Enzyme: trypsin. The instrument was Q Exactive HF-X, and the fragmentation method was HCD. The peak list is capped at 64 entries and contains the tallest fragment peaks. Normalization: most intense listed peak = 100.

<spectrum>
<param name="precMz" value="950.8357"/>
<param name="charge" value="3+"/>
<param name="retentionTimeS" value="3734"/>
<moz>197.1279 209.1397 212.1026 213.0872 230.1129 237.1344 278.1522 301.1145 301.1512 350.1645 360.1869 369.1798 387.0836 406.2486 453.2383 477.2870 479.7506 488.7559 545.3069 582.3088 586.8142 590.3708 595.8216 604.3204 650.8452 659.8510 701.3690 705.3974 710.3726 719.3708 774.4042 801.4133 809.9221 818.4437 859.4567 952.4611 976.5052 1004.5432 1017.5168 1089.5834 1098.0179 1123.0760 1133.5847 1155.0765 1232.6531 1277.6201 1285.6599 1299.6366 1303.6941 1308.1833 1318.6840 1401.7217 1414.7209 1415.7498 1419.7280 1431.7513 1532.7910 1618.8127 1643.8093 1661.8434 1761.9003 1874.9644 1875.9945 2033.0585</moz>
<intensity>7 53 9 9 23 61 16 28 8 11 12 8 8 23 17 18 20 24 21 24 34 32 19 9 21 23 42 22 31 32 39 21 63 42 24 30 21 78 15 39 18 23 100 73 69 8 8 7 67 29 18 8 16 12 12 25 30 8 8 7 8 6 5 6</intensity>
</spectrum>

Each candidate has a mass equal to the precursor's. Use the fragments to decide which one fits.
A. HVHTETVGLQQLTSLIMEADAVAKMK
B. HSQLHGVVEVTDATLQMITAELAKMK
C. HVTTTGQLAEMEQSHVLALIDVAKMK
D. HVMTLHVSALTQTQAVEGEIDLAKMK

Best fit: D
b and y ions matched to peaks: 4 for A, 4 for B, 4 for C and 31 for D.

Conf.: secure
Identified fragments:
209.1397: a2
212.1026: int(TQ-H2O)
230.1129: int(TQ)
237.1344: b2
278.1522: y2
301.1512: int(TQA)
350.1645: b3-H2O
360.1869: b6^2
406.2486: y3
453.2383: b8^2
477.2870: y4
479.7506: b9-H2O^2
488.7559: b9^2
582.3088: b5
586.8142: b11-H2O^2
590.3708: y5
595.8216: b11^2
650.8452: b12-H2O^2
659.8510: b12^2
705.3974: y6
710.3726: b13^2
719.3708: b6
774.4042: b14^2
801.4133: b15-NH3^2
809.9221: b15^2
818.4437: b7
859.4567: b16^2
976.5052: b9
1004.5432: y9
1089.5834: b10
1133.5847: y10
1232.6531: y11
1303.6941: y12
1318.6840: b12
1401.7217: b13-H2O
1414.7209: y13-NH3
1419.7280: b13
1431.7513: y13
1532.7910: y14
1643.8093: y15-NH3
1761.9003: y16
1874.9644: y17
2033.0585: y19